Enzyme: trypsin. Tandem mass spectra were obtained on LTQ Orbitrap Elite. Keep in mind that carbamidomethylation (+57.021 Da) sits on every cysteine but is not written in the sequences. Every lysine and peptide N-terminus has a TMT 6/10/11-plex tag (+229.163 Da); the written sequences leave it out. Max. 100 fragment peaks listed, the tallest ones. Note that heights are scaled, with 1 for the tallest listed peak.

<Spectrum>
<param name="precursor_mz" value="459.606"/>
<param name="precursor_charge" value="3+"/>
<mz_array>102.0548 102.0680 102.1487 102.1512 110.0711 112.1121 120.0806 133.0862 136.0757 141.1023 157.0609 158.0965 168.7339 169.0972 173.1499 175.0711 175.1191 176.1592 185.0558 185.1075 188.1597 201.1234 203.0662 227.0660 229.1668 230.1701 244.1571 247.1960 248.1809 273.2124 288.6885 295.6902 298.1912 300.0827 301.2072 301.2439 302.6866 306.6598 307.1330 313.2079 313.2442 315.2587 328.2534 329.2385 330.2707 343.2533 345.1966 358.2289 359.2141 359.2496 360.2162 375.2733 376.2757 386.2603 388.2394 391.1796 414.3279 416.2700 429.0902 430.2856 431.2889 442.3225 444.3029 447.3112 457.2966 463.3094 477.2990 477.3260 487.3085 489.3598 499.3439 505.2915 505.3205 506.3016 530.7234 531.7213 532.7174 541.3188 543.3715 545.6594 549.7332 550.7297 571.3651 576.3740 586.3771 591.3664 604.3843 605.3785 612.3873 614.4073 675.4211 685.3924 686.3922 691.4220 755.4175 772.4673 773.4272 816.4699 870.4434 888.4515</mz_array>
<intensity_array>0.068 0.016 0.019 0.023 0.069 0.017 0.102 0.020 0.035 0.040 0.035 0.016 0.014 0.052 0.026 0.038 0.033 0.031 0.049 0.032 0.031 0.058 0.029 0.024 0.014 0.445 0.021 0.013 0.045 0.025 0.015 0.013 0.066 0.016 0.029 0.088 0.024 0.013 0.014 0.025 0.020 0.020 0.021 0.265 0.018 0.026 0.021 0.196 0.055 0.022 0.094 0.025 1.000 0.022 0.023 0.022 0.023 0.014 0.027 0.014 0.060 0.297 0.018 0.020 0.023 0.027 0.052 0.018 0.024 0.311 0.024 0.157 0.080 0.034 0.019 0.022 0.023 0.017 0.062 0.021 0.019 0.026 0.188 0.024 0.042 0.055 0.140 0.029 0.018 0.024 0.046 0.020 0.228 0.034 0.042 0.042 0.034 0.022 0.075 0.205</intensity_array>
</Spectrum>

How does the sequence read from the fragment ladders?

Precursor m/z = 459.606, charge = 3+, neutral mass = 1375.796 Da.

Reading from the C-terminal end, the y series starts at water plus a proton (19.018):
y1 376.2757: +357.2579 = K(+229.16)
y2 489.3598: +113.0841 = L/I
y3 604.3843: +115.0245 = D
y4 691.4220: +87.0377 = S
Between the last y ion and the whole peptide (MH+): 685.38 = a gap (residues unknown)

For the b series, read from the N-terminus and start from a proton (1.007):
b1 329.2385: +328.2312 = V with the terminal +229.16
b2 442.3225: +113.0840 = L/I
b3 571.3651: +129.0426 = E
b4 686.3922: +115.0271 = D
b5 773.4272: +87.0350 = S
b6 888.4515: +115.0243 = D
Gap between the last b ion and the whole peptide (MH+, less water): 470.34 = a gap that could be K(+229.16) + L/I

Record: peptide VLEDSDLK, matched; mass 1375.796 Da, calculated. Note that the steps do not separate L from I.

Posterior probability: 0.99
Peak annotations:
E immonium	102.0548
int. DS-CO	175.0711
int. DS-H2O	185.0558
int. DS	203.0662
intact tag	230.1701
a1	301.2439
b1	329.2385
y1-NH3	359.2496
y1	376.2757
a2	414.3279
b2	442.3225
y2	489.3598
a3	543.3715
b3	571.3651
y3-H2O	586.3771
y3	604.3843
b4	686.3922
y4	691.4220
b5-H2O	755.4175
b5	773.4272
b6-H2O	870.4434
b6	888.4515